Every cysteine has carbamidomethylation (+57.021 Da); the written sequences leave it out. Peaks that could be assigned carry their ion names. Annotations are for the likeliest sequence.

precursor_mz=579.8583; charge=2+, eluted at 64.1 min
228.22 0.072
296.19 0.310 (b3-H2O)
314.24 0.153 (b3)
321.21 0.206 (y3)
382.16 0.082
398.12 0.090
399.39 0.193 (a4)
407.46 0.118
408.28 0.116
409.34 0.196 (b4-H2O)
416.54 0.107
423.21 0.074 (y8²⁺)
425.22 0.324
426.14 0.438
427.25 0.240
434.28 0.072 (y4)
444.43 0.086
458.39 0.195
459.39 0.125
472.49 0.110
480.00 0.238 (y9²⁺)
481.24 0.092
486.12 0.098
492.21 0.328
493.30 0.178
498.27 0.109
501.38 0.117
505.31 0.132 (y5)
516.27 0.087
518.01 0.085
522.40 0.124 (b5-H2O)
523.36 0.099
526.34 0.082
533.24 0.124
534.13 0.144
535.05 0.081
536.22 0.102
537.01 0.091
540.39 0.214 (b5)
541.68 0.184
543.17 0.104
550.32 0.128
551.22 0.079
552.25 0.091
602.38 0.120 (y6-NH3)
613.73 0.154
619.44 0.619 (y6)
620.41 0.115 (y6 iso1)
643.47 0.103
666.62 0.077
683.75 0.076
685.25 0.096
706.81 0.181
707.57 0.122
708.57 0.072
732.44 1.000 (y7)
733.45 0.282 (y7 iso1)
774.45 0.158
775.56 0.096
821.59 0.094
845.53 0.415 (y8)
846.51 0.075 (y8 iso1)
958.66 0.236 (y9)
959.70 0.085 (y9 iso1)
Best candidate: LSLLLNALSSK
Confidence: 99%
Calculated mass: 1157.7020 Da
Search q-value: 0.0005
Taxon: Trypanosoma cruzi
Precursor neutral mass: 1157.702 Da
Residues the ladder does not order: L1-S2, S9-K11

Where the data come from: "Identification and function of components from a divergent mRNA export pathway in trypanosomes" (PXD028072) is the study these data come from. The biological material was derived from Trypanosoma cruzi Dm28c. Conditions of this sample: strain: Dm28c; treatment: pull-down bait TceIF4AIII. Protease for the digest: trypsin. Instrument = LTQ Orbitrap XL ETD. Fragment tolerance: 0.5 m/z.